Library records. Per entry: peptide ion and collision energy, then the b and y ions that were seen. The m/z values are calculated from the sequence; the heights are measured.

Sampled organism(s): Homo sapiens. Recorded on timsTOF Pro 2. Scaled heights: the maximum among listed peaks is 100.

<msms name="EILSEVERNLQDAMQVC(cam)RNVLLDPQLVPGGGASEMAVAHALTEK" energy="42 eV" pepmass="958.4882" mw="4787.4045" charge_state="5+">
<mz>243.134 356.218 443.250 572.293 656.349 713.862 769.420 813.401 814.901 862.935 868.489 919.477 939.526 983.507 1032.033 1070.548 1086.530 1089.547 1146.089 1193.086 1199.609 1249.628 1286.641 1306.170 1309.186 1357.678 1363.684 1387.237 1414.699 1476.239 1532.781</mz>
<intensity>12.4 14.4 13.6 21.8 17.3 8.1 9.8 100.0 16.9 35.4 12.3 19.6 11.9 10.6 9.3 12.6 12.3 15.7 13.5 13.8 7.7 22.1 5.2 7.8 5.0 7.9 32.7 6.3 13.4 6.3 9.5</intensity>
<ion>"b2" "b3" "b4" "b5" "b11++" "b12++" "y7" "y17++" "b14++" "y18++" "y8" "y19++" "y9" "y20++" "y21++" "b9" "b18++" "y22++" "y23++" "b20++" "y11" "b21++" "y12" "b22++" "y26++" "y13" "b23++" "y27++" "y14" "b25++" "b26++"</ion>
</msms>

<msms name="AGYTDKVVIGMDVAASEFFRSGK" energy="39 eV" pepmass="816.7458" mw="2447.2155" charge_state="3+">
<mz>291.166 292.129 371.206 393.177 417.721 435.727 447.267 474.263 479.243 502.774 508.204 514.762 550.280 568.294 594.336 599.814 625.808 636.299 657.328 675.342 710.861 722.848 735.367 741.404 746.379 751.359 789.895 807.901 834.436 854.417 857.435 870.447 906.969 947.520 957.479 971.017 1004.541 1028.516 1028.530 1079.054 1079.536 1099.553 1123.052 1135.582 1151.562 1160.586 1198.621 1250.609 1313.648 1349.677 1420.714 1444.689 1491.751 1501.710 1614.794</mz>
<intensity>13.4 19.9 18.2 6.5 18.5 9.1 39.6 18.6 39.2 16.3 25.0 51.0 48.7 33.2 60.5 16.0 64.3 49.3 12.3 20.5 31.8 12.3 65.3 50.3 11.6 18.1 13.1 17.3 49.4 17.8 18.5 35.5 35.0 61.3 100.0 24.9 16.5 73.2 26.9 24.6 29.3 84.7 27.2 10.3 7.1 8.7 10.5 51.6 12.6 8.2 12.3 3.2 6.4 17.6 11.0</intensity>
<ion>"y3" "b3" "y6++" "b4" "b8++" "y7++" "y4" "b9++" "y8++" "b10++" "b5" "y9++" "y10++" "b11++" "y5" "y11++" "b12++" "b6" "y12++" "b13++" "b14++" "y13++" "b7" "y6" "b15++" "y14++" "b16++" "y15++" "b8" "b17++" "y16++" "y7" "y17++" "b9" "y8" "y18++" "b10" "y9" "y19++" "y20++" "b20++" "y10" "b21++" "b11" "b22++" "y21++" "y11" "b12" "y12" "b13" "b14" "y13" "b15" "y14" "y15"</ion>
</msms>

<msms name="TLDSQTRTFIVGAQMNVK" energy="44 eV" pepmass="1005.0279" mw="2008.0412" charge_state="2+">
<mz>360.224 619.323 747.382 1163.605 1262.674</mz>
<intensity>86.7 84.8 100.0 26.7 60.9</intensity>
<ion>"y3" "y5" "y7" "b10" "b11"</ion>
</msms>

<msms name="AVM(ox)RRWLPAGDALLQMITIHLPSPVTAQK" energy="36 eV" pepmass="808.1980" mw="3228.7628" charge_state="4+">
<mz>346.208 408.719 447.256 539.306 595.848 635.330 643.377 646.372 727.390 768.434 783.932 827.462 847.962 913.482 929.514 940.546 1077.090 1077.605 1190.689 1269.652 1291.737 1535.861</mz>
<intensity>20.3 5.1 37.4 22.6 21.0 34.4 23.1 14.1 31.8 39.2 16.9 100.0 22.6 27.4 17.4 30.5 24.1 23.1 12.0 22.3 14.9 12.3</intensity>
<ion>"y3" "b6++" "y4" "y10++" "y11++" "b11++" "y6" "y12++" "b13++" "y14++" "b14++" "y8" "b15++" "b16++" "b7" "y9" "b19++" "y10" "y11" "b11" "y12" "y14"</ion>
</msms>

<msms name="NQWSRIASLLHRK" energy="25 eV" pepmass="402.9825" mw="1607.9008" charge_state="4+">
<mz>303.214 377.240 393.206 440.273 553.357 590.867 666.441 753.473 943.474</mz>
<intensity>52.2 78.3 78.3 77.7 48.4 100.0 40.8 63.0 26.1</intensity>
<ion>"y2" "y6++" "b6++" "y3" "y4" "y10++" "y5" "y6" "b8"</ion>
</msms>

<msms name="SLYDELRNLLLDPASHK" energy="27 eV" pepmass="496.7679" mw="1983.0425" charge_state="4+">
<mz>284.172 327.664 371.204 384.206 442.241 539.294 654.321 688.904 767.405 810.939 877.441 892.471 991.484</mz>
<intensity>73.5 70.6 71.3 61.8 84.6 83.1 48.5 77.9 54.4 98.5 20.6 100.0 47.8</intensity>
<ion>"y2" "y6++" "y3" "y7++" "y4" "y5" "y6" "y12++" "y7" "y14++" "b7" "y15++" "b8"</ion>
</msms>

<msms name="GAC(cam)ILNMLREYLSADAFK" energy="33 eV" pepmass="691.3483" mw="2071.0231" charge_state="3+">
<mz>289.096 294.181 365.218 402.181 480.245 515.265 515.270 579.792 600.306 629.308 638.314 656.848 722.369 751.398 779.390 835.932 892.474 914.462 972.490 1029.533 1158.576 1321.639</mz>
<intensity>36.9 18.8 39.6 9.6 19.0 28.1 12.6 24.3 29.2 18.3 30.3 21.5 15.8 20.0 22.0 100.0 56.3 13.6 46.5 13.6 16.2 12.2</intensity>
<ion>"b3" "y2" "y3" "b4" "y4" "b5" "b9++" "b10++" "y10++" "b6" "y6" "y11++" "y12++" "y7" "y13++" "y14++" "y15++" "y8" "y16++" "b9" "b10" "b11"</ion>
</msms>

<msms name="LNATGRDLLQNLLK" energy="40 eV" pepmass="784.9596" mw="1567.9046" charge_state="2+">
<mz>228.134 260.197 299.171 373.281 400.219 457.241 487.324 613.342 615.382 728.369 728.466 841.453 841.551 954.537 956.578 1082.595 1169.700 1196.638 1270.748 1309.722 1422.806</mz>
<intensity>52.7 96.4 70.4 55.6 63.3 81.6 92.3 29.0 100.0 43.2 19.5 47.9 45.0 68.1 7.1 29.6 40.8 83.4 32.5 13.0 40.2</intensity>
<ion>"b2" "y2" "b3" "y3" "b4" "b5" "y4" "b6" "y5" "b7" "y6" "b8" "y7" "b9" "y8" "b10" "y10" "b11" "y11" "b12" "b13"</ion>
</msms>

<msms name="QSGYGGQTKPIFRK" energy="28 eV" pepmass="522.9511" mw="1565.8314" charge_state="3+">
<mz>273.119 303.214 330.713 394.761 436.183 445.285 450.282 493.204 509.314 537.825 550.226 563.366 566.335 647.867 660.419 676.378 678.284 710.870 719.894 779.332 788.514 889.562 1017.620 1074.642 1131.663</mz>
<intensity>4.5 3.8 11.3 5.9 3.5 7.5 12.1 1.1 5.8 9.6 4.6 11.4 100.0 23.7 30.9 48.1 1.1 2.4 17.5 4.9 9.2 5.8 2.3 0.4 2.2</intensity>
<ion>"b3" "y2" "y5++" "y6++" "b4" "y7++" "y3" "b5" "y8++" "y9++" "b6" "y4" "y10++" "y11++" "y5" "y12++" "b7" "b13++" "y13++" "b8" "y6" "y7" "y8" "y9" "y10"</ion>
</msms>

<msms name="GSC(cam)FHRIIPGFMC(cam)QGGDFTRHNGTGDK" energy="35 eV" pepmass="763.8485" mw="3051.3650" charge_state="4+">
<mz>373.164 429.706 477.230 486.248 534.774 563.285 566.778 589.219 652.803 702.339 745.320 745.343 858.404 971.488 1125.562 1272.631</mz>
<intensity>29.3 34.2 35.1 100.0 17.0 28.0 20.7 17.6 22.8 25.1 9.6 10.2 7.5 11.4 16.4 9.1</intensity>
<ion>"b6++" "b7++" "y5" "b8++" "b9++" "b10++" "y10++" "b5" "y12++" "b12++" "b6" "y14++" "b7" "b8" "b10" "b11"</ion>
</msms>

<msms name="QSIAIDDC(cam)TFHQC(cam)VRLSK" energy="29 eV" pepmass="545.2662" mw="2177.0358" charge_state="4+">
<mz>329.182 347.229 381.718 400.219 445.747 503.330 513.303 514.277 587.811 602.398 628.330 638.335 644.785 718.350 762.429 775.864 833.377 838.364 889.919 890.488 903.388 925.438 981.980 1027.547 1174.615</mz>
<intensity>14.9 35.4 33.9 25.0 25.9 23.2 28.6 55.4 23.8 8.0 39.0 33.3 28.9 100.0 40.8 59.8 53.9 28.6 43.8 42.8 4.5 21.7 10.4 39.0 18.5</intensity>
<ion>"b3" "y3" "y6++" "b4" "y7++" "y4" "b5" "y8++" "y9++" "y5" "b6" "y10++" "b11++" "y11++" "y6" "y12++" "y13++" "b14++" "y14++" "y7" "b8" "y15++" "y16++" "y8" "y9"</ion>
</msms>

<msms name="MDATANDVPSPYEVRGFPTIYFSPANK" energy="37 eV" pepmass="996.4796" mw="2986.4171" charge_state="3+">
<mz>247.075 318.112 419.159 490.197 604.240 663.346 719.266 749.396 818.335 823.878 915.388 925.923 939.493 974.449 993.510 1002.420 1024.973 1037.026 1085.552 1135.086 1137.594 1192.600 1236.581 1249.621 1285.140 1335.664 1391.578</mz>
<intensity>52.3 25.9 24.5 65.5 27.7 29.5 41.8 29.1 46.4 38.6 19.1 72.3 33.2 26.8 50.4 31.8 33.6 30.4 100.0 81.3 30.9 31.4 32.3 21.4 45.0 9.5 30.4</intensity>
<ion>"b2" "b3" "b4" "b5" "b6" "y6" "b7" "y13++" "b8" "b15++" "b9" "b17++" "y8" "b18++" "y17++" "b10" "b19++" "y18++" "y19++" "y20++" "y10" "y21++" "b22++" "y22++" "y23++" "y24++" "b13"</ion>
</msms>